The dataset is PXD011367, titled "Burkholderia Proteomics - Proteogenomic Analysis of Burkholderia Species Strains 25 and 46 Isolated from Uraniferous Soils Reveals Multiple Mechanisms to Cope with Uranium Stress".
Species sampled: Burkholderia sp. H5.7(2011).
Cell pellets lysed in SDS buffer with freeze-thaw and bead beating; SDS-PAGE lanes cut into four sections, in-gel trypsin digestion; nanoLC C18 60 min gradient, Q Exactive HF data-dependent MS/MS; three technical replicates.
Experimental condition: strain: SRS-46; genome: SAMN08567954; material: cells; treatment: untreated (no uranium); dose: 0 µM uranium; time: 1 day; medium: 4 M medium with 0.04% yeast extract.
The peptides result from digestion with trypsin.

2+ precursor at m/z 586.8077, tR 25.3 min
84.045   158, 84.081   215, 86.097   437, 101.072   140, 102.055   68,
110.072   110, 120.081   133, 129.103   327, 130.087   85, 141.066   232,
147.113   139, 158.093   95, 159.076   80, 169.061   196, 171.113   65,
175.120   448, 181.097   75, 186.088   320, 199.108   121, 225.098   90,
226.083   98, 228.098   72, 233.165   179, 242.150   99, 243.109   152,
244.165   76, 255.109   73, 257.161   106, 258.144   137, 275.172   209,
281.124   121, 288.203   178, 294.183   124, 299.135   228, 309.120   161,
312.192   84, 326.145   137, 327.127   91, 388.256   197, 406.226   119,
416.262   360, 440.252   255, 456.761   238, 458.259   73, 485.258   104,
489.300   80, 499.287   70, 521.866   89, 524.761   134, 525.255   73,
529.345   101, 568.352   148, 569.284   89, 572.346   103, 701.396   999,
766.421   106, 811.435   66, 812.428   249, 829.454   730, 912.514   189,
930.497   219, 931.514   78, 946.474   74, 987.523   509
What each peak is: 175.120 -> y(1) +R | 288.203 -> y(2) +I | 416.262 -> y(3) +Q | 529.345 -> y(4) +I | 701.396 -> y(6) +DG | 829.454 -> y(7) +Q | 930.497 -> y(8) +T | 987.523 -> y(9) +G | 186.088 -> b(2) +AN | 243.109 -> b(3) +G | 812.428 -> y(7)-NH3 | 406.226 -> y(7)-H2O²⁺ | 485.258 -> y(9)-H2O²⁺ | 169.061 -> b(2)-NH3 | 225.098 -> b(3)-H2O | 226.083 -> b(3)-NH3 | 326.145 -> b(4)-H2O | 327.127 -> b(4)-NH3 | 158.093 -> a(2) | 141.066 -> int GT-H2O | 159.076 -> int GT | 171.113 -> int GI | 242.150 -> int IQ | 84.045 -> immonium Q-NH3 | 86.097 -> immonium L/I | 101.072 -> immonium Q
Best hit: ANGTQDGIQIR
Match confidence: high, 99%
Alternative assignments: n/a
Mods: none
Chemical formula: C47H81N17O18
Precursor mass error: +5.4 ppm
Share of listed intensity explained: 57%
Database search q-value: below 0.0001